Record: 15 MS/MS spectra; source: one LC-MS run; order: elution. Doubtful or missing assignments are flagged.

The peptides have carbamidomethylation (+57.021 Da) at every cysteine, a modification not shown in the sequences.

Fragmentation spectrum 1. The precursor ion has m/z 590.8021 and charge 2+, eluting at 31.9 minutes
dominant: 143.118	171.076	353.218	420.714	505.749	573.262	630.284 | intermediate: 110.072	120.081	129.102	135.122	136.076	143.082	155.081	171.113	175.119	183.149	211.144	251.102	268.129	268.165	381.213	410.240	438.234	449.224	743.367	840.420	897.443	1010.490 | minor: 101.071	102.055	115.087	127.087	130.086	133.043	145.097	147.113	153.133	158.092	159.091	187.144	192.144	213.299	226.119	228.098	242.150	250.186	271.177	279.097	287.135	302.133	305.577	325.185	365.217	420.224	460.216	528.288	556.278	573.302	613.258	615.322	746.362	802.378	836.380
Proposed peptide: GLP(ox)GPLGP(ox)P(ox)GDR, probability 75%
Marked peaks: 127.087: int. GP-CO | 143.082: int. P(ox)G-CO | 143.118: a2+ | 155.081: int. GP | 158.092: y1-NH3+ | 171.076: int. P(ox)G | 171.113: b2+ | 175.119: y1+ | 183.149: int. PL-CO | 211.144: int. PL | 268.129: int. P(ox)GP | 268.165: int. GPL | 325.185: int. GPLG | 381.213: int. LP(ox)GP | 410.240: a5+ | 420.224: b5-H2O+ | 420.714: y8++ | 438.234: b5+ | 449.224: y9++ | 460.216: y4+ | 505.749: y10++ | 573.262: y5+ | 613.258: y6-NH3+ | 630.284: y6+ | 743.367: y7+ | 840.420: y8+ | 897.443: y9+ | 1010.490: y10+

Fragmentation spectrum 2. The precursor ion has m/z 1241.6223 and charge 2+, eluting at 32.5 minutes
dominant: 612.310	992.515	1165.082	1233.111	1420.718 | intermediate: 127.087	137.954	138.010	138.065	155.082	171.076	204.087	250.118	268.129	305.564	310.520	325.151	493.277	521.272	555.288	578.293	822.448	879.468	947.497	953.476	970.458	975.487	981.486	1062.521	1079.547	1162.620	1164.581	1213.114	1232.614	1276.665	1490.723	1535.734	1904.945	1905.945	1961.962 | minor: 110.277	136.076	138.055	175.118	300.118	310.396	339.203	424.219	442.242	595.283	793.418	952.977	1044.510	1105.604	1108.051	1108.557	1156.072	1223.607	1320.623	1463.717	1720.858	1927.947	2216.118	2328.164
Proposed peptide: GPP(ox)GPVGPSGKDGSNGIP(ox)GPIGP(ox)P(ox)GPR, probability 65%
Marked peaks: 127.087: a2+ | 155.082: b2+ | 171.076: int. P(ox)G | 175.118: y1+ | 250.118: b3-H2O+ | 268.129: b3+ | 325.151: b4+ | 424.219: int. P(ox)GPVG | 442.242: y4+ | 493.277: a6+ | 521.272: b6+ | 555.288: y5+ | 578.293: b7+ | 595.283: y6-NH3+ | 612.310: y6+ | 822.448: y8+ | 879.468: y9+ | 947.497: b11+ | 952.977: y20++ | 953.476: y20++ isotope | 975.487: y10-NH3+ | 981.486: y21++ | 992.515: y10+ | 1044.510: b12-H2O+ | 1062.521: b12+ | 1079.547: y23++ | 1105.604: y11+ | 1108.051: y24++ | 1108.557: y24++ isotope | 1156.072: y25-NH3++ | 1162.620: y12+ | 1164.581: y25++ | 1165.082: y25++ isotope | 1213.114: y26++ | 1232.614: precursor-H2O++ | 1233.111: precursor-NH3++ | 1276.665: y13+ | 1320.623: b15+ | 1420.718: y15+ | 1490.723: b17+ | 1535.734: y16+ | 1720.858: y18+ | 1904.945: y20+ | 1905.945: y20+ isotope | 1927.947: b22+ | 1961.962: y21+ | 2328.164: y25+

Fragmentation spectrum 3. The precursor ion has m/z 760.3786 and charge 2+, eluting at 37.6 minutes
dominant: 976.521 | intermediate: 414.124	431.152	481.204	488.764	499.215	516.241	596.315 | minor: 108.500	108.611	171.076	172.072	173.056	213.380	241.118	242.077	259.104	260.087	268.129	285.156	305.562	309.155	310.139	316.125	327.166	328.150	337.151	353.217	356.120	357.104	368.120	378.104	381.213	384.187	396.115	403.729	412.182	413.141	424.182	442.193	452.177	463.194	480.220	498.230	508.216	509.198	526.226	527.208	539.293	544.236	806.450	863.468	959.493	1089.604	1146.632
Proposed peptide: DGSNGIP(ox)GPIGPP(ox)GPR, probability 65%
Marked peaks: 171.076: int. P(ox)G | 172.072: int. NG | 173.056: b2+ | 242.077: b3-H2O+ | 259.104: int. GSN | 260.087: b3+ | 268.129: int. P(ox)GP | 285.156: int. NGI | 316.125: int. GSNG | 356.120: b4-H2O+ | 357.104: b4-NH3+ | 381.213: int. IP(ox)GP | 403.729: y8++ | 413.141: b5-H2O+ | 414.124: b5-NH3+ | 431.152: b5+ | 488.764: y10++ | 516.241: a6+ | 526.226: b6-H2O+ | 527.208: b6-NH3+ | 539.293: y5+ | 544.236: b6+ | 596.315: y6+ | 806.450: y8+ | 863.468: y9+ | 959.493: y10-NH3+ | 976.521: y10+ | 1089.604: y11+ | 1146.632: y12+

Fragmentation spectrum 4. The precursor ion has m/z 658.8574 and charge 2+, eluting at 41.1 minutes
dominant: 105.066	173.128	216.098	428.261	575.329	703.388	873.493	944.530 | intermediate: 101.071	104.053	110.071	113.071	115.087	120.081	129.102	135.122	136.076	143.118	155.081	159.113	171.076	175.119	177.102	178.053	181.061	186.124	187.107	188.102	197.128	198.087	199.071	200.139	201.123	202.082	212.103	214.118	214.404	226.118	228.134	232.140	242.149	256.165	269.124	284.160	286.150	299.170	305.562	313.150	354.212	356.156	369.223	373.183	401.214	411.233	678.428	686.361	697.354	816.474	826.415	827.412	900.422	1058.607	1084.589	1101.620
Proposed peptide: SQR(cit)AGLQFPVGR, probability 85%
PTMs: citrullination on R3 | Mass error: +0.4 ppm | Order taken from the database: S1-Q2, P9-V10
Marked peaks: 101.071: imm(Q) | 120.081: imm(F) | 175.119: y1+ | 188.102: a2+ | 197.128: int. PV | 198.087: b2-H2O+ | 199.071: b2-NH3+ | 216.098: b2+ | 232.140: y2+ | 242.149: int. LQ | 286.150: int. QR(cit) | 299.170: int. GLQ | 356.156: b3-NH3+ | 373.183: b3+ | 401.214: int. FPVG | 411.233: y4-NH3+ | 428.261: y4+ | 575.329: y5+ | 686.361: y6-NH3+ | 703.388: y6+ | 816.474: y7+ | 873.493: y8+ | 944.530: y9+ | 1084.589: y10-NH3+ | 1101.620: y10+

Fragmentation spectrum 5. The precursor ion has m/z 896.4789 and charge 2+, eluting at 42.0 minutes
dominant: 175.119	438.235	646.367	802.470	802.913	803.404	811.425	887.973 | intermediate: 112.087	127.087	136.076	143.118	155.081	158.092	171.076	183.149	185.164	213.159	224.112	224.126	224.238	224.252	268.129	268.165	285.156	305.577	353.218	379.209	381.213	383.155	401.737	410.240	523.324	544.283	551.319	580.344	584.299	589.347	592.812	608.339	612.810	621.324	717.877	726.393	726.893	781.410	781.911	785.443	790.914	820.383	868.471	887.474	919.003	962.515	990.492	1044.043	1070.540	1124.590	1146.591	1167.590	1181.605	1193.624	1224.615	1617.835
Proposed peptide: GLP(ox)GPLGPP(ox)GDRGPIGFR, probability 70%
Marked peaks: 112.087: imm(R-NH3) | 127.087: int. GP-CO | 143.118: a2+ | 155.081: int. GP | 158.092: y1-NH3+ | 171.076: int. P(ox)G | 175.119: y1+ | 268.129: int. P(ox)GP | 268.165: int. GPL | 379.209: y3+ | 381.213: int. LP(ox)GP | 383.155: int. PP(ox)GD | 410.240: a5+ | 438.235: b5+ | 523.324: a6+ | 544.283: y10++ | 551.319: b6+ | 580.344: a7+ | 584.299: y11-NH3++ | 589.347: y5+ | 592.812: y11++ | 608.339: b7+ | 612.810: y12-NH3++ | 621.324: y12++ | 646.367: y6+ | 717.877: y14-NH3++ | 726.393: y14++ | 726.893: y14++ isotope | 785.443: y7-NH3+ | 802.470: y7+ | 802.913: y16-NH3++ | 803.404: y16-NH3++ isotope | 811.425: y16++ | 887.474: precursor-H2O++ | 887.973: precursor-NH3++ | 990.492: b11+ | 1070.540: y10-NH3+ | 1146.591: b12+ | 1167.590: y11-NH3+ | 1224.615: y12-NH3+ | 1617.835: b17+

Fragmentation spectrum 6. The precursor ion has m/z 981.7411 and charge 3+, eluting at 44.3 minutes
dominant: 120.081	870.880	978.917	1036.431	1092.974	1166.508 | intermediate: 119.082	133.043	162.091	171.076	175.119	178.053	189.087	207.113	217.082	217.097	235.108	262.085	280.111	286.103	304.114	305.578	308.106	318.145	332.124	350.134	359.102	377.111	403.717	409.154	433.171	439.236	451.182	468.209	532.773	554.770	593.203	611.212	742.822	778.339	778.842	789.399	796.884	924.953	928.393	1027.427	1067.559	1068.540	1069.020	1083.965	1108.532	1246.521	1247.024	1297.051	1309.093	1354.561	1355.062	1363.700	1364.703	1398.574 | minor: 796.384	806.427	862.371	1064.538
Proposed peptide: FSDTCFLDTDGQATCDACAPGYTGRR picked at isotope +1, probability 40%
Marked peaks: 120.081: imm(F) | 133.043: imm(C(cam)) | 175.119: y1+ | 189.087: int. DT-CO | 207.113: a2+ | 217.082: int. DT | 217.097: b2-H2O+ | 235.108: b2+ | 262.085: int. TC | 280.111: int. CF-CO | 286.103: int. SDT-H2O | 304.114: int. SDT | 308.106: int. CF | 318.145: int. PGY | 332.124: b3-H2O+ | 350.134: b3+ | 359.102: int. DTC-H2O | 377.111: int. DTC | 403.717: y7++ | 409.154: int. TCF | 433.171: b4-H2O+ | 439.236: y8++ | 451.182: b4+ | 554.770: y10++ | 593.203: b5-H2O+ | 611.212: b5+ | 742.822: y13++ | 778.339: y14++ | 778.842: y14++ isotope | 789.399: y7-NH3+ | 806.427: y7+ | 862.371: y16-NH3++ | 870.880: y16++ | 928.393: y17++ | 978.917: y18++ | 1027.427: y19-H2O++ | 1036.431: y19++ | 1083.965: y20-H2O++ | 1092.974: y20++ | 1108.532: y10+ | 1166.508: y21++ | 1246.521: y22++ | 1247.024: y22++ isotope | 1297.051: y23++ | 1354.561: y24++ | 1355.062: y24++ isotope

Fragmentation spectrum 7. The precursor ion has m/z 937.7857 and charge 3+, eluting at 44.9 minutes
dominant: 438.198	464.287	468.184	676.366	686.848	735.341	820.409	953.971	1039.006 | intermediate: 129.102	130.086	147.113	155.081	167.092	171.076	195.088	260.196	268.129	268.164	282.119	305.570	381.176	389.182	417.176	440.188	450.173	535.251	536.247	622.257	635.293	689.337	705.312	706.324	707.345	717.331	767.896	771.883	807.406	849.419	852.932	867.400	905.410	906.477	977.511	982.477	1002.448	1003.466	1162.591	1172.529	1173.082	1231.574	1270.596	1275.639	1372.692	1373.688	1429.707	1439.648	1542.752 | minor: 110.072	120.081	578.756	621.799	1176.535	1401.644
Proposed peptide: GHSGEPGLP(ox)GPP(ox)GPP(ox)GPP(ox)GQAVMPDGFIK, probability 75%
Marked peaks: 110.072: imm(H) | 120.081: imm(F) | 129.102: y1-H2O+ | 130.086: y1-NH3+ | 147.113: y1+ | 155.081: int. PG | 167.092: a2+ | 171.076: int. P(ox)G | 195.088: b2+ | 260.196: y2+ | 268.129: int. P(ox)GP | 268.164: int. PGL | 282.119: b3+ | 381.176: int. P(ox)GPP(ox) | 417.176: int. PDGF | 438.198: int. P(ox)GPP(ox)G | 440.188: a5+ | 450.173: b5-H2O+ | 464.287: y4+ | 468.184: b5+ | 535.251: int. P(ox)GPP(ox)GP | 622.257: b7+ | 635.293: b14++ | 676.366: y6+ | 686.848: y13++ | 707.345: a8+ | 717.331: b8-H2O+ | 735.341: b8+ | 771.883: y15++ | 807.406: y7+ | 820.409: y16++ | 905.410: b10+ | 906.477: y8+ | 953.971: y19++ | 977.511: y9+ | 982.477: y20++ | 1039.006: y21++ | 1162.591: y11+ | 1172.529: b13+ | 1275.639: y12+ | 1372.692: y13+ | 1373.688: y13+ isotope | 1429.707: y14+ | 1439.648: b16+ | 1542.752: y15+

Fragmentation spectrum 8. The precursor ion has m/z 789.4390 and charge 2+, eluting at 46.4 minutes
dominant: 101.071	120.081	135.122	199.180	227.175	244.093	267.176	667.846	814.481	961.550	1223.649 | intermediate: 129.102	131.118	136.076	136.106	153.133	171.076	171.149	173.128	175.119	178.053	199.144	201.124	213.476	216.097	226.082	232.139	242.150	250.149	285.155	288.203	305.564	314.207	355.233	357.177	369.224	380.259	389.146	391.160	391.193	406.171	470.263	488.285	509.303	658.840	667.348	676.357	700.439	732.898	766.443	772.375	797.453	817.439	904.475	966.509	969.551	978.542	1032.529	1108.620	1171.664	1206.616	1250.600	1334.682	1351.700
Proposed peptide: LLQDFFNGK(+6)ELNK(+6), probability 99%
PTMs: a heavy SILAC label on K9 and a heavy SILAC label on K13 | Mass error: -1.1 ppm | Order taken from the database: G8-K9
Marked peaks: 101.071: imm(Q) | 120.081: imm(F) | 135.122: y1-H2O+ | 136.106: y1-NH3+ | 153.133: y1+ | 199.180: a2+ | 216.097: int. QD-CO | 227.175: b2+ | 242.150: int. LQ | 244.093: int. QD | 250.149: y2-NH3+ | 267.176: y2+ | 355.233: b3+ | 357.177: int. LQD | 380.259: y3+ | 391.160: int. QDF | 470.263: b4+ | 509.303: y4+ | 667.348: y11-H2O++ | 667.846: y11-NH3++ | 676.357: y11++ | 700.439: y6+ | 732.898: y12++ | 797.453: y7-NH3+ | 814.481: y7+ | 961.550: y8+ | 1108.620: y9+ | 1206.616: y10-NH3+ | 1223.649: y10+ | 1334.682: y11-NH3+ | 1351.700: y11+

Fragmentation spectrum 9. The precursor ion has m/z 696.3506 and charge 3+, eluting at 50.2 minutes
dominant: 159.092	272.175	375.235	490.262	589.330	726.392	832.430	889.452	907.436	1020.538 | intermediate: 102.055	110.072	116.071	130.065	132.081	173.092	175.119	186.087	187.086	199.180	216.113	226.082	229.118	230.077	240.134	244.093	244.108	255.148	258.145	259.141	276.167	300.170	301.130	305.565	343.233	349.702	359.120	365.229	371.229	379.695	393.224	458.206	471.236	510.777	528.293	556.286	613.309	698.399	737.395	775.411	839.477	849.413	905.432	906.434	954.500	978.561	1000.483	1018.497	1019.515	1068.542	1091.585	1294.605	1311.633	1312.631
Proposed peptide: AAIHYGIIDNEGGWVDVTR picked at isotope +1, probability 99%
PTMs: none | Order taken from the database: A1-H4
Marked peaks: 102.055: imm(E) | 110.072: imm(H) | 159.092: imm(W) | 175.119: y1+ | 216.113: int. GW-CO | 226.082: int. NE-H2O | 229.118: int. ID | 230.077: int. DN | 244.093: int. NE | 244.108: int. GW | 259.141: y2-NH3+ | 276.167: y2+ | 301.130: int. HY | 359.120: int. DNE | 365.229: a4+ | 375.235: y3+ | 379.695: y6-NH3++ | 393.224: b4+ | 458.206: int. GWVD | 471.236: int. IHYG | 490.262: y4+ | 528.293: a5+ | 556.286: b5+ | 589.330: y5+ | 613.309: b6+ | 698.399: a7+ | 726.392: b7+ | 775.411: y6+ | 832.430: y7+ | 839.477: b8+ | 889.452: y8+ | 907.436: y16-NH3++ | 954.500: b9+ | 1000.483: y9-H2O+ | 1018.497: y9+ | 1019.515: y9+ isotope | 1068.542: b10+ | 1294.605: b13-NH3+ | 1311.633: b13+ | 1312.631: b13+ isotope

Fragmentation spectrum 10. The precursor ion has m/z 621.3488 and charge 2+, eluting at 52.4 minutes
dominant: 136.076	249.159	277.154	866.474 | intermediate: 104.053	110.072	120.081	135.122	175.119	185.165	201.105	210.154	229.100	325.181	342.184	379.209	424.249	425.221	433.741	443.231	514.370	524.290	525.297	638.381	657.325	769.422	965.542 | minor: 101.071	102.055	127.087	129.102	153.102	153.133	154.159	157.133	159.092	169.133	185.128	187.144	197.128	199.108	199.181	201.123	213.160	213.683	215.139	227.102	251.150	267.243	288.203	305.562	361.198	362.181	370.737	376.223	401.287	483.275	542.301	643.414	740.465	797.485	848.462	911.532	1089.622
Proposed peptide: YIVPMITVDGK(+6), probability 99%
PTMs: a heavy SILAC label on K11 | Mass error: -0.2 ppm | Order taken from the database: Y1-I2
Marked peaks: 104.053: imm(M) | 135.122: y1-H2O+ | 136.076: imm(Y) | 153.133: y1+ | 169.133: int. VP-CO | 185.165: int. IV-CO | 187.144: int. IT-CO | 197.128: int. VP | 201.105: int. PM-CO | 201.123: int. TV | 210.154: y2+ | 213.160: int. IV | 215.139: int. IT | 229.100: int. PM | 249.159: a2+ | 277.154: b2+ | 325.181: y3+ | 342.184: int. PMI | 376.223: b3+ | 424.249: y4+ | 433.741: y8++ | 443.231: int. PMIT | 483.275: y9++ | 525.297: y5+ | 542.301: int. PMITV | 638.381: y6+ | 657.325: int. PMITVD | 769.422: y7+ | 848.462: y8-H2O+ | 866.474: y8+ | 965.542: y9+

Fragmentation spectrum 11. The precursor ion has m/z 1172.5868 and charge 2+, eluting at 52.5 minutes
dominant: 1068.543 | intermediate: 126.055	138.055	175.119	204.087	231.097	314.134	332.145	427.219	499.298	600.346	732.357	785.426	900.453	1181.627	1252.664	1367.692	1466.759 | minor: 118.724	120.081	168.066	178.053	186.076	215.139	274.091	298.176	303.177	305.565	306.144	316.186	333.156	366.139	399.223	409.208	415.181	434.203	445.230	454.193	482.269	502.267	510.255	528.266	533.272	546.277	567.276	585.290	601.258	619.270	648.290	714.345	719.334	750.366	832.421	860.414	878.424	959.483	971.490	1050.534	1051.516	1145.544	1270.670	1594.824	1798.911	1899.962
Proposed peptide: TETITGFQVDAIPAN(deam)GQTPVQR, probability 90%
PTMs: deamidation on N15 | Mass error: -4.9 ppm | Order taken from the database: T1-E2, G6-F7, G16-Q17, P19-V20
Marked peaks: 120.081: imm(F) | 175.119: y1+ | 215.139: int. TI | 231.097: b2+ | 298.176: int. TPV | 303.177: y2+ | 306.144: int. TGF | 314.134: b3-H2O+ | 316.186: int. TIT | 332.145: b3+ | 333.156: int. GFQ | 399.223: int. VDAI | 427.219: b4-H2O+ | 434.203: int. TGFQ | 445.230: b4+ | 482.269: y4-NH3+ | 499.298: y4+ | 528.266: b5-H2O+ | 546.277: b5+ | 585.290: b6-H2O+ | 600.346: y5+ | 732.357: b7-H2O+ | 750.366: b7+ | 785.426: y7+ | 860.414: b8-H2O+ | 878.424: b8+ | 900.453: y8+ | 959.483: b9-H2O+ | 971.490: y9+ | 1050.534: y10-H2O+ | 1051.516: y10-NH3+ | 1068.543: y10+ | 1145.544: b11-H2O+ | 1181.627: y11+ | 1252.664: y12+ | 1367.692: y13+ | 1466.759: y14+ | 1594.824: y15+ | 1798.911: y17+ | 1899.962: y18+

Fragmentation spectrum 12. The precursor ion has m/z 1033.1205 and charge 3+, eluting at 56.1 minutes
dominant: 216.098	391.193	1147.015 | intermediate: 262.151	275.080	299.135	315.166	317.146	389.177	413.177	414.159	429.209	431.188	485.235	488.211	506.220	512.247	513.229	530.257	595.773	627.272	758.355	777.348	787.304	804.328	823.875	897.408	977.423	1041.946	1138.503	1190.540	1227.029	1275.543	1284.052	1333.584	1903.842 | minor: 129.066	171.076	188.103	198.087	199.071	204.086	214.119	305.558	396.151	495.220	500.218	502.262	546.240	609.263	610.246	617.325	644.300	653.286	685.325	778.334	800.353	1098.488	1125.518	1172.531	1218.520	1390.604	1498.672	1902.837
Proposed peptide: TNTNVNCPIECFMPLDVQADRDDSRE picked at isotope +1, probability 40%
Marked peaks: 188.103: a2+ | 198.087: b2-H2O+ | 199.071: b2-NH3+ | 214.119: int. NV | 216.098: b2+ | 275.080: int. NC | 299.135: b3-H2O+ | 315.166: int. TNV | 317.146: b3+ | 389.177: y6++ | 391.193: y3+ | 413.177: b4-H2O+ | 414.159: b4-NH3+ | 429.209: int. NTNV | 431.188: b4+ | 488.211: y4-H2O+ | 500.218: int. CPIE | 502.262: a5+ | 506.220: y4+ | 512.247: b5-H2O+ | 513.229: b5-NH3+ | 530.257: b5+ | 546.240: y9++ | 595.773: y10++ | 627.272: b6-NH3+ | 644.300: b6+ | 653.286: y11++ | 758.355: y13++ | 777.348: y6+ | 778.334: int. PIECFM | 787.304: b7-NH3+ | 804.328: b7+ | 823.875: y14++ | 897.408: y15++ | 977.423: y16++ | 1041.946: y17++ | 1098.488: y18++ | 1138.503: y19-NH3++ | 1147.015: y19++ | 1172.531: y10-H2O+ | 1190.540: y10+ | 1218.520: y20-NH3++ | 1227.029: y20++ | 1275.543: y21-NH3++ | 1284.052: y21++ | 1333.584: y22++ | 1390.604: y23++ | 1498.672: y13-NH3+

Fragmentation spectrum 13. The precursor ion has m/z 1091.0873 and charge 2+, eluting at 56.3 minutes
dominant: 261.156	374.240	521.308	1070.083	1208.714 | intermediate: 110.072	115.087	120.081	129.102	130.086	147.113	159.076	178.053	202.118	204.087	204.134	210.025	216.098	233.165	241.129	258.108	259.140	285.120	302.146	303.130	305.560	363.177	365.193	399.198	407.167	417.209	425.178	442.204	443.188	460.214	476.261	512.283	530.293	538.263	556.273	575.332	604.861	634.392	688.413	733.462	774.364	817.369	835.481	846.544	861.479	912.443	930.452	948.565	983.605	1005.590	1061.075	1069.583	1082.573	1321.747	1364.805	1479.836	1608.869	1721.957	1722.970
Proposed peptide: SAGSR(cit)IEDGVPQHLVLFLGGK, probability 99%
PTMs: citrullination on R5 | Mass error: +0.5 ppm | Order taken from the database: S1-A2, G9-V10, P11-Q12
Marked peaks: 110.072: imm(H) | 120.081: imm(F) | 129.102: y1-H2O+ | 130.086: y1-NH3+ | 147.113: y1+ | 159.076: b2+ | 204.134: y2+ | 216.098: b3+ | 261.156: y3+ | 285.120: b4-H2O+ | 302.146: int. GSR(cit) | 303.130: b4+ | 363.177: int. PQH | 374.240: y4+ | 442.204: b5-H2O+ | 443.188: b5-NH3+ | 460.214: b5+ | 476.261: int. PQHL | 521.308: y5+ | 556.273: b6-NH3+ | 575.332: int. PQHLV | 604.861: y11++ | 634.392: y6+ | 688.413: int. PQHLVL | 733.462: y7+ | 817.369: b8+ | 846.544: y8+ | 861.479: y16++ | 983.605: y9+ | 1082.573: precursor-NH3++ | 1208.714: y11+ | 1364.805: y13+ | 1479.836: y14+ | 1608.869: y15+ | 1721.957: y16+ | 1722.970: y16+ isotope

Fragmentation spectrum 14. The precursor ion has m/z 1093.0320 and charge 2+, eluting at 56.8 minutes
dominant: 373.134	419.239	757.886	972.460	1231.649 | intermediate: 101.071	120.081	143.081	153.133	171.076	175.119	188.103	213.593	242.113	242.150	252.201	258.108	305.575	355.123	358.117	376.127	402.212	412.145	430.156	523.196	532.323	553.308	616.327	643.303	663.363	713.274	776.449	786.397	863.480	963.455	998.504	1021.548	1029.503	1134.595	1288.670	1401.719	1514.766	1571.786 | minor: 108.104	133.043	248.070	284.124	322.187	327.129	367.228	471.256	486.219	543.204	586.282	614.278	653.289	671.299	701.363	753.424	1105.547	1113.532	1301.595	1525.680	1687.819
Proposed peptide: AGLP(ox)GSDGP(ox)P(ox)GPP(ox)GTSLMLPFR, probability 70%
Marked peaks: 101.071: a2+ | 120.081: imm(F) | 143.081: int. P(ox)G-CO | 171.076: int. P(ox)G | 175.119: y1+ | 242.150: b3+ | 258.108: int. P(ox)GS | 284.124: int. GP(ox)P(ox) | 322.187: y2+ | 373.134: int. P(ox)GSD | 402.212: y3-NH3+ | 419.239: y3+ | 430.156: int. P(ox)GSDG | 532.323: y4+ | 543.204: int. P(ox)GSDGP(ox) | 586.282: a7+ | 614.278: b7+ | 616.327: y11++ | 643.303: a8+ | 653.289: b8-H2O+ | 663.363: y5+ | 671.299: b8+ | 701.363: y13++ | 757.886: y14++ | 776.449: y6+ | 786.397: y15++ | 863.480: y7+ | 963.455: y19-H2O++ | 972.460: y19++ | 1021.548: y9+ | 1134.595: y10+ | 1231.649: y11+ | 1288.670: y12+ | 1401.719: y13+ | 1514.766: y14+ | 1571.786: y15+

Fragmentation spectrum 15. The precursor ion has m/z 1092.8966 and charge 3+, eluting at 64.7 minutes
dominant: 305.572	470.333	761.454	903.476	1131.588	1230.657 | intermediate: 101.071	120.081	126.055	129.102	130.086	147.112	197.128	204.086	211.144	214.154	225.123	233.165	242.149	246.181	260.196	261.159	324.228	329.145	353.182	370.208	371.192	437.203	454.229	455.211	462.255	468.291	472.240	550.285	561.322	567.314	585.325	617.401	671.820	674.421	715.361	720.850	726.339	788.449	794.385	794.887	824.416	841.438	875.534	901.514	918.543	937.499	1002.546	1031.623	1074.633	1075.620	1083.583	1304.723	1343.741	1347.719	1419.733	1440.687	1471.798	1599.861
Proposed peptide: AEQGSGPVSGEKDVVFLIDGSEGVRSGFPLLK picked at isotope +2, probability 90%
PTMs: none | Order taken from the database: A1-Q3, G4-V8, S9-V15, L17-R25, P29-L30
Marked peaks: 101.071: imm(Q) | 120.081: imm(F) | 129.102: y1-H2O+ | 130.086: y1-NH3+ | 147.112: y1+ | 260.196: y2+ | 324.228: int. PLL | 329.145: b3+ | 470.333: y4+ | 472.240: int. EKDV | 617.401: y5+ | 674.421: y6+ | 720.850: b15++ | 726.339: b8+ | 761.454: y7+ | 794.385: b16++ | 794.887: b16++ isotope | 1440.687: b15+

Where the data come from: Sample origin: Mus musculus. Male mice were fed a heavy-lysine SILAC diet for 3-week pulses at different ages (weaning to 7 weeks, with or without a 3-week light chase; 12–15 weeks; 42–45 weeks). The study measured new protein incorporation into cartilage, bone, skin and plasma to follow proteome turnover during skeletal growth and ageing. Sample details: treatment: pulsed SILAC heavy lysine diet. The proteins were cleaved with trypsin. Fragmentation = HCD.